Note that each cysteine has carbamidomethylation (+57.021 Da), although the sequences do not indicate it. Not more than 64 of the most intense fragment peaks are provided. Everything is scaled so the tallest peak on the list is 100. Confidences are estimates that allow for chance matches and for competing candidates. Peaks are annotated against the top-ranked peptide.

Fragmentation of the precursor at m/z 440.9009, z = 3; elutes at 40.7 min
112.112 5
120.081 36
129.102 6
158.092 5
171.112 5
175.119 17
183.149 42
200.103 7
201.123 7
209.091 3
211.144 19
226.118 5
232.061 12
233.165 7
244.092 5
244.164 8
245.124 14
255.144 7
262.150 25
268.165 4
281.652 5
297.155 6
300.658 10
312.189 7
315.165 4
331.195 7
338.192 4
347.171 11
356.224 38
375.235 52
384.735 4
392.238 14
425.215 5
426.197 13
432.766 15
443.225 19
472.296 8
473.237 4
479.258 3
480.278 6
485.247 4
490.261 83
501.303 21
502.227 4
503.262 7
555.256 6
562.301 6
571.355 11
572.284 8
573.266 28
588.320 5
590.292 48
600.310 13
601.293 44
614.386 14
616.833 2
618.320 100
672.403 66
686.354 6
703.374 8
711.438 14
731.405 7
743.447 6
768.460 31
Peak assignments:
* 175.119 = y1
* 262.150 = y2
* 375.235 = y3
* 490.261 = y4
* 618.320 = y5
* 731.405 = y6
* 315.165 = b3
* 443.225 = b4
* 590.292 = b5
* 703.374 = b6
* 158.092 = y1-NH3
* 245.124 = y2-NH3
* 473.237 = y4-NH3
* 600.310 = y5-H2O
* 601.293 = y5-NH3
* 300.658 = y5-H2O 2+
* 226.118 = b2-H2O
* 297.155 = b3-H2O
* 425.215 = b4-H2O
* 426.197 = b4-NH3
* 572.284 = b5-H2O
* 573.266 = b5-NH3
* 686.354 = b6-NH3
* 562.301 = a5
* 200.103 = int AQ
* 201.123 = int IS
* 244.092 = int QD
* 347.171 = int AQF
* 120.081 = F immonium
Assignment: DKAQFLQDISR, 0.99
Modifications: none; Theoretical neutral mass: 1319.6834 Da; Error: -1.9 ppm; Intensity explained: 59%; Backbone bonds with an ion: 8 of 10; Protein's organism: Homo sapiens; Order taken from the database: D1-A3

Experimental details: The sample analysed here came from Homo sapiens. Protease: trypsin. Fragmentation used: HCD.